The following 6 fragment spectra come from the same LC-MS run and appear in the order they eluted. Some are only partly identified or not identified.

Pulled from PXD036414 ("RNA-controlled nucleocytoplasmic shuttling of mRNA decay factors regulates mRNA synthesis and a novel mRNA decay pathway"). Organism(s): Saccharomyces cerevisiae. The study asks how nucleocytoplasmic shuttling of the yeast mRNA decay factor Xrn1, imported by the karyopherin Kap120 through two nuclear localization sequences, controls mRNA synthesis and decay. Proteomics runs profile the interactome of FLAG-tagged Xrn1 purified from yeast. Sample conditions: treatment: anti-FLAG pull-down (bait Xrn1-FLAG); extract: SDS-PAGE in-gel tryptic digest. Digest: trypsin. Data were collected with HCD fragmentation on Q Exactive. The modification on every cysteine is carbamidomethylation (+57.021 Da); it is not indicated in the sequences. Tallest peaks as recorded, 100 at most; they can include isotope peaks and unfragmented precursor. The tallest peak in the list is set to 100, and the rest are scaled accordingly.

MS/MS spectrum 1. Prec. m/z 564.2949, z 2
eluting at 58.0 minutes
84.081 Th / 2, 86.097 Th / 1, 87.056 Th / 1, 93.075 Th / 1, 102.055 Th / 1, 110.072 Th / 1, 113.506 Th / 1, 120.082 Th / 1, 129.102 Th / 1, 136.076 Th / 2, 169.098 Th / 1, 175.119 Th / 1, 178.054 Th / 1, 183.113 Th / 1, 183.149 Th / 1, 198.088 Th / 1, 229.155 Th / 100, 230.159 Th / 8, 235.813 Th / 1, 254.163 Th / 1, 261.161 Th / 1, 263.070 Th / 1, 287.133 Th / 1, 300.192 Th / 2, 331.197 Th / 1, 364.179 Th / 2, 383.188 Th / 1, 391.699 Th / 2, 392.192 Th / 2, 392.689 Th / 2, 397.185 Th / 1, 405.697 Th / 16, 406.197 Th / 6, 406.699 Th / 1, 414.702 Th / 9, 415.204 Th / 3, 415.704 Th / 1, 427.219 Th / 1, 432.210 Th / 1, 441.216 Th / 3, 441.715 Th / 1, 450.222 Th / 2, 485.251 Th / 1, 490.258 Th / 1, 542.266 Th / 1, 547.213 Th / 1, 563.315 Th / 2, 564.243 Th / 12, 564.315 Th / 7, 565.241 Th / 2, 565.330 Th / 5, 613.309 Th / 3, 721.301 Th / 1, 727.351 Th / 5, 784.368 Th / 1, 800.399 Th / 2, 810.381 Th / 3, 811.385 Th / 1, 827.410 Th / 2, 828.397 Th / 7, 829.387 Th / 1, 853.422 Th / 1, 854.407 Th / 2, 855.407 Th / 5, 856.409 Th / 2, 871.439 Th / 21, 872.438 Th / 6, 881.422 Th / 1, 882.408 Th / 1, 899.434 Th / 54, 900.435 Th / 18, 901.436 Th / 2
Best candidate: unknown
Neutral mass: 1126.575 Da

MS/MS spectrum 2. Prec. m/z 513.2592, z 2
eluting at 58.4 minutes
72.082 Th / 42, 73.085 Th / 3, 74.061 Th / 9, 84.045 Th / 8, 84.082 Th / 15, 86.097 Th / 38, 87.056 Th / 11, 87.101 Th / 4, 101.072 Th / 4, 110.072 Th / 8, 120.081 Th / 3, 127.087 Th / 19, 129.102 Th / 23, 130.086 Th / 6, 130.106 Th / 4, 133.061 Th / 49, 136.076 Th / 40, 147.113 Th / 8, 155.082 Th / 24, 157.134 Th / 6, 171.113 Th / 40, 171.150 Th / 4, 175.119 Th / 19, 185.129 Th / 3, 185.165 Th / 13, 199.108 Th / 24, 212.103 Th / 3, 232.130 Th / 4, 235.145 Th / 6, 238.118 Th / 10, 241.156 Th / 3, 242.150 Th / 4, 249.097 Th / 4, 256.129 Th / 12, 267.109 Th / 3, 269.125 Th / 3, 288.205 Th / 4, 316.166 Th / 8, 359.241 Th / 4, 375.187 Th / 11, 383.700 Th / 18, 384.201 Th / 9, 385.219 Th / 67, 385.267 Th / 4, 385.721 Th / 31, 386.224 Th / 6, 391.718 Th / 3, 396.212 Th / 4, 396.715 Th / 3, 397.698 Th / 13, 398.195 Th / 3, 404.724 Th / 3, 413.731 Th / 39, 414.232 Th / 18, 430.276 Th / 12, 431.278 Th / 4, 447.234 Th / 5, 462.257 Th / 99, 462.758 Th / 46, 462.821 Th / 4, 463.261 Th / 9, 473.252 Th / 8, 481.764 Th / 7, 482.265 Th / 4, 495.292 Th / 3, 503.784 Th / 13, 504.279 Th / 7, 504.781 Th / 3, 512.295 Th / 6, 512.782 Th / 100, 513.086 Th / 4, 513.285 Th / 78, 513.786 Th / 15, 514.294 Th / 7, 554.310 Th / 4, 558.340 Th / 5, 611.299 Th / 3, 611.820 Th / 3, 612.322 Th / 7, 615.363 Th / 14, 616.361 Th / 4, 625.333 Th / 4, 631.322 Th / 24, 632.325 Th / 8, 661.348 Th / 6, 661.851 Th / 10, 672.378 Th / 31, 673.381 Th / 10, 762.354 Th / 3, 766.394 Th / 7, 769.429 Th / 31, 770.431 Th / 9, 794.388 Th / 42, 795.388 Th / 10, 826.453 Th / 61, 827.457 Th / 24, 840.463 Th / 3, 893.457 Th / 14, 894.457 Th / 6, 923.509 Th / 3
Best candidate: no peptide assigned
Neutral mass: 1024.504 Da

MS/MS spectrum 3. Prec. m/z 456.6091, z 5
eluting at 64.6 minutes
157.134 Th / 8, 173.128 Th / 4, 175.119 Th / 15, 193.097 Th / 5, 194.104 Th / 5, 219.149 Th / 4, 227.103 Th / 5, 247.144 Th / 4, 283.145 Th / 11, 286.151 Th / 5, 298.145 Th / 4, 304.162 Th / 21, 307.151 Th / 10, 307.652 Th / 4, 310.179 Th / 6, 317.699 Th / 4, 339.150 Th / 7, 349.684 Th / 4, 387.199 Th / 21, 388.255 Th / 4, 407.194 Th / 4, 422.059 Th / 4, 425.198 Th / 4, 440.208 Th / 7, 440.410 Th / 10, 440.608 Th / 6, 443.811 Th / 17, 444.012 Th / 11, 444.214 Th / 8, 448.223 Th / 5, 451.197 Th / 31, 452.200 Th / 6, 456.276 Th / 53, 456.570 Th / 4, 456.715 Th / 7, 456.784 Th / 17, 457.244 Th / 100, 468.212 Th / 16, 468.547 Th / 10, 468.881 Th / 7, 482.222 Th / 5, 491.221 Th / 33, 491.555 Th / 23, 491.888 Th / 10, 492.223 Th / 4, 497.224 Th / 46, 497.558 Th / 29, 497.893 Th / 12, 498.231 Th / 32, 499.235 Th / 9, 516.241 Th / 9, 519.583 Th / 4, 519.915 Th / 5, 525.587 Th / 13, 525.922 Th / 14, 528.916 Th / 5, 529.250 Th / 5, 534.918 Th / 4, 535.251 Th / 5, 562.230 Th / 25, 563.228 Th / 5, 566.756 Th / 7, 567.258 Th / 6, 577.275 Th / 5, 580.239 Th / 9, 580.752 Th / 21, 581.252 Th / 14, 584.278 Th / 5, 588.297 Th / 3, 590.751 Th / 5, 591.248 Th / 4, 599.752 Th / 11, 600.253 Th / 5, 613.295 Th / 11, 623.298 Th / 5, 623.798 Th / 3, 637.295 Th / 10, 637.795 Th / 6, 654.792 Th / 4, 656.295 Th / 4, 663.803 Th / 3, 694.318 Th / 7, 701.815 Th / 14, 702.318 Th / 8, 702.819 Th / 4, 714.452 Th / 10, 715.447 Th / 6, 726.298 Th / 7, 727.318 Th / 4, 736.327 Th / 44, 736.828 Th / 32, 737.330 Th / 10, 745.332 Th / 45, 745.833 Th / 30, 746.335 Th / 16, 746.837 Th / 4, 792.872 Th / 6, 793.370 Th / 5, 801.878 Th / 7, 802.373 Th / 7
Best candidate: YKDESDREHLESLPEM[+15.9949]ER 90%
PTMs: oxidation on M16
Organism: Saccharomyces cerevisiae
Neutral mass: 2278.009 Da
Peak identities:
ion	m/z
b12(3+)	497.224
b12(2+)	745.332
b12-H2O(2+)	736.327
b12-H2O(2+) 13C	736.828
y3	451.197
b12(2+) 13C	745.833
b12(3+) 13C	497.558
y4-H2O	562.230
y2	304.162
b9(2+)	580.752
y3-CH4SO	387.199
parent-CH4SO(5+)	443.811
b12(2+) 13C2	746.335
b11(3+)	468.212
y1	175.119
b11(2+)	701.815
b9(2+) 13C	581.252
b12(3+) 13C2	497.893
parent-CH4SO(5+) 13C	444.012
y5-CH4SO	613.295
b12-H2O(2+) 13C2	737.330
b11(3+) 13C	468.547
b10(2+)	637.295
y5-CH4SO(2+)	307.151
y4	580.239
y4-CH4SO	516.241
parent-CH4SO(5+) 13C2	444.214
b11(2+) 13C	702.318
y5(2+)	339.150
b11(3+) 13C2	468.881
b13(2+) 13C	802.373
b13(2+)	801.878
b10(2+) 13C	637.795
b13-H2O(2+)	792.872
y3 13C	452.200
y2-H2O	286.151
internal PE	227.103
b13(3+) 13C	535.251
y4-H2O 13C	563.228
b13-H2O(2+) 13C	793.370
b12(2+) 13C3	746.837
b13(3+)	534.918
y5-CH4SO(2+) 13C	307.652
b3	407.194
b10(3+)	425.198
b11(2+) 13C2	702.819

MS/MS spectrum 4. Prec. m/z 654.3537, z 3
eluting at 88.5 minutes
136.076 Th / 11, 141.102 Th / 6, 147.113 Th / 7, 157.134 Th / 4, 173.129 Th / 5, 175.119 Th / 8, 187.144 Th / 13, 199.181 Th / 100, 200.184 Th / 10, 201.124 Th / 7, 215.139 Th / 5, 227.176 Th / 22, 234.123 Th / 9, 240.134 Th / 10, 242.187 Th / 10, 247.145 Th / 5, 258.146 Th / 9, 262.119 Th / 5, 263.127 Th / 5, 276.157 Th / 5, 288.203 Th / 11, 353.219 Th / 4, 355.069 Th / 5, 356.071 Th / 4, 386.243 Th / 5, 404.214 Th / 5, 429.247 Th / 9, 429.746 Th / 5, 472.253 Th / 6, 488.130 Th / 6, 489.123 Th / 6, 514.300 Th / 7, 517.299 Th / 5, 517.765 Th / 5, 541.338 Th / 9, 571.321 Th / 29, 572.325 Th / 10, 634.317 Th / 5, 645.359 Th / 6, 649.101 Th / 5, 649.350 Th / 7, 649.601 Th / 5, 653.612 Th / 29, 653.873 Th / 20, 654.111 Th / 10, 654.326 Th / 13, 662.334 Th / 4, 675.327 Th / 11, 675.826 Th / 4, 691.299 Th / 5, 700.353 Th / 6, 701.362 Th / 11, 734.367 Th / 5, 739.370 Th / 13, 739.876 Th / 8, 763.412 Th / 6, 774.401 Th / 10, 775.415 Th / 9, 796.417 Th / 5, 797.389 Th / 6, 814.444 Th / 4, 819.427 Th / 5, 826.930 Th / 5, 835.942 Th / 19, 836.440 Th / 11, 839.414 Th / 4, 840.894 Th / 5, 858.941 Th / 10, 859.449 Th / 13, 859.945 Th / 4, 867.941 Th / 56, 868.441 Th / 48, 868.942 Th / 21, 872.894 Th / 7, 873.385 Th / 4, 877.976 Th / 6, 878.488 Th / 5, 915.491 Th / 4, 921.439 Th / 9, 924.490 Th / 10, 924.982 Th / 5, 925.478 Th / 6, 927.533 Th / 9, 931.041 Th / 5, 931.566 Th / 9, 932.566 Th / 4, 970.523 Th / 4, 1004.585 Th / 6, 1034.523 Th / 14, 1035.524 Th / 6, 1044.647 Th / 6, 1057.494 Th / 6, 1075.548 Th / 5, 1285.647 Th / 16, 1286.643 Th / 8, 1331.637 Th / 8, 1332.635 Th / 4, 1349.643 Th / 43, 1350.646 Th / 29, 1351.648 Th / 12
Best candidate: no peptide assigned
Neutral mass: 1960.039 Da

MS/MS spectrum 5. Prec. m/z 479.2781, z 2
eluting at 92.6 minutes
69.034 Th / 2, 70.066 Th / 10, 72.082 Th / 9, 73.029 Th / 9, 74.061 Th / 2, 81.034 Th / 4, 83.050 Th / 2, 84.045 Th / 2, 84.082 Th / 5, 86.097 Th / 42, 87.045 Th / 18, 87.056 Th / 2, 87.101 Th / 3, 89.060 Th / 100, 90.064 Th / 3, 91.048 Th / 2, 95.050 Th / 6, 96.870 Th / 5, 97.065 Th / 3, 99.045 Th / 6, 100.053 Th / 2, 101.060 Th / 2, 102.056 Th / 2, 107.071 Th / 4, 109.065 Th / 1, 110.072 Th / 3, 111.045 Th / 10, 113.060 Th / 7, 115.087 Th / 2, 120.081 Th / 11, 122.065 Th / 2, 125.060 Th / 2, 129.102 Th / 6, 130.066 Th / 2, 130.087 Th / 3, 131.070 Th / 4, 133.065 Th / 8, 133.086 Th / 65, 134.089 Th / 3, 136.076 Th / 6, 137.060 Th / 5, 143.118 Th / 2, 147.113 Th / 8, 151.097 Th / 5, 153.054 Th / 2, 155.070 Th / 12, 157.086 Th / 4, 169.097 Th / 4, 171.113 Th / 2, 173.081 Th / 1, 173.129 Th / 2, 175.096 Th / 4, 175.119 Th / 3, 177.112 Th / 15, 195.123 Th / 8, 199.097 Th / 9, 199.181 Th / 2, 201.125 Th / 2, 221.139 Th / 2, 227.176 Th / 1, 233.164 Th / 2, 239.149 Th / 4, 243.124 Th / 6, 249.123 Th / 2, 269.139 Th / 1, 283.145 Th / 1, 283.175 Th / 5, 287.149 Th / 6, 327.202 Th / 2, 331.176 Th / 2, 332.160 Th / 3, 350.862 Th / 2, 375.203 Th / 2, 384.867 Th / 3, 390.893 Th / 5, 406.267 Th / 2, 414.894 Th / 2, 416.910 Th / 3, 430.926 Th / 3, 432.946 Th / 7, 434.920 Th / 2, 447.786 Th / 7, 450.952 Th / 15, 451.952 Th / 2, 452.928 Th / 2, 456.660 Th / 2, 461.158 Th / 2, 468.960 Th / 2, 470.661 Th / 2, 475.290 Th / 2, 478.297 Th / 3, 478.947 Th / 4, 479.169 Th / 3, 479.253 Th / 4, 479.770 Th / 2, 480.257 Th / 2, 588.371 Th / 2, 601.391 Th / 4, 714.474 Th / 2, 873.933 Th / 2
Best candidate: no confident match
Neutral mass: 956.542 Da

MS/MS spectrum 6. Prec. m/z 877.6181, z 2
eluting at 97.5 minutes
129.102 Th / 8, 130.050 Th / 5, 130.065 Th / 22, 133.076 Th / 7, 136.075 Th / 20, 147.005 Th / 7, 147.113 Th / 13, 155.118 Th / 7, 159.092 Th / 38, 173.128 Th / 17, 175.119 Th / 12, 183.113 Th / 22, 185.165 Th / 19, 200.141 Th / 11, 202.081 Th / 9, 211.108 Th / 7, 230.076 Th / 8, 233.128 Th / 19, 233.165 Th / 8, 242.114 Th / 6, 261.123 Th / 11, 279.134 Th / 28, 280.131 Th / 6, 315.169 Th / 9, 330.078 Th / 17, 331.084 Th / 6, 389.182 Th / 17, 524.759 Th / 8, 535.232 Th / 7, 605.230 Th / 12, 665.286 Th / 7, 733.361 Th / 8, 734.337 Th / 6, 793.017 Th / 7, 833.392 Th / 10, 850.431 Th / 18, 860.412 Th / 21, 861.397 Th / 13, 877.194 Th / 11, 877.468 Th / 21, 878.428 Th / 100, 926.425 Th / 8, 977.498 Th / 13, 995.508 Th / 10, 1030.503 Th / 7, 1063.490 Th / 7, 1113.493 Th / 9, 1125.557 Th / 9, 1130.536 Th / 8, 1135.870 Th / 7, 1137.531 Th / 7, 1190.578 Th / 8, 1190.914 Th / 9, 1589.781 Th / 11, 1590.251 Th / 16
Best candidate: none found
Neutral mass: 1753.222 Da